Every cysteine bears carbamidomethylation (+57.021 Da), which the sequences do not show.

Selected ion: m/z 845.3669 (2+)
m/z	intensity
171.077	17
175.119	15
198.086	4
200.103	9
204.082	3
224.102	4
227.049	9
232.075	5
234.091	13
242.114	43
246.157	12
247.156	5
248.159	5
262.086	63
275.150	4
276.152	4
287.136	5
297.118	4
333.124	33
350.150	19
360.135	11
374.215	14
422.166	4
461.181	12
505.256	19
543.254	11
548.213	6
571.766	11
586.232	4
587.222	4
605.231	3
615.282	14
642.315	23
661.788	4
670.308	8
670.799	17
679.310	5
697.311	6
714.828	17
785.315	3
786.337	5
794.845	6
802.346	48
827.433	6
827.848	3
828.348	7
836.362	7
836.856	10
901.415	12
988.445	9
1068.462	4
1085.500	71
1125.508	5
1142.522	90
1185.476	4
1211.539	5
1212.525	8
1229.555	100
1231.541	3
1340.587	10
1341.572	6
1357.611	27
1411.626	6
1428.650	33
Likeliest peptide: TCAQSGPSVCHMQAR (very strong, 99%)
Elemental formula: C65H108N24O23S3 | Monoisotopic mass: 1688.7181 Da | Precursor error: +0.7 ppm | Matched intensity: 87% | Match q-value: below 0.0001 | Neutral mass: 1688.719 Da | Order not shown by the fragments: none
Fragment assignments:
171.077	17	?
175.119	15	y1
198.086	4	?
200.103	9	int(AQ)
204.082	3	int(CA-28)
224.102	4	int(SGP-18)
227.049	9	?
232.075	5	int(CA)
234.091	13	a2
242.114	43	int(SGP)
246.157	12	y2
247.156	5	?
248.159	5	?
262.086	63	b2
275.150	4	?
276.152	4	?
287.136	5	int(AQS)
297.118	4	?
333.124	33	b3
350.150	19	?
360.135	11	int(CAQ)
374.215	14	y3
422.166	4	?
461.181	12	b4
505.256	19	y4
543.254	11	y9^2
548.213	6	b5
571.766	11	y10^2
586.232	4	?
587.222	4	b6-18
605.231	3	b6
615.282	14	y11^2
642.315	23	y5
661.788	4	?
670.308	8	y12-18^2
670.799	17	y12-17^2
679.310	5	y12^2
697.311	6	?
714.828	17	y13^2
785.315	3	y6-17
786.337	5	y14-17^2
794.845	6	y14^2
802.346	48	y6
827.433	6	?
827.848	3	?
828.348	7	?
836.362	7	parent-18^2
836.856	10	parent-17^2
901.415	12	y7
988.445	9	y8
1068.462	4	?
1085.500	71	y9
1125.508	5	?
1142.522	90	y10
1185.476	4	b11
1211.539	5	y11-18
1212.525	8	y11-17
1229.555	100	y11
1231.541	3	?
1340.587	10	y12-17
1341.572	6	?
1357.611	27	y12
1411.626	6	y13-17
1428.650	33	y13

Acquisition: The sample under study is from Bombyx mori. Proteins were digested with trypsin. MS2 spectra: HCD, acquired on Orbitrap Exploris 480.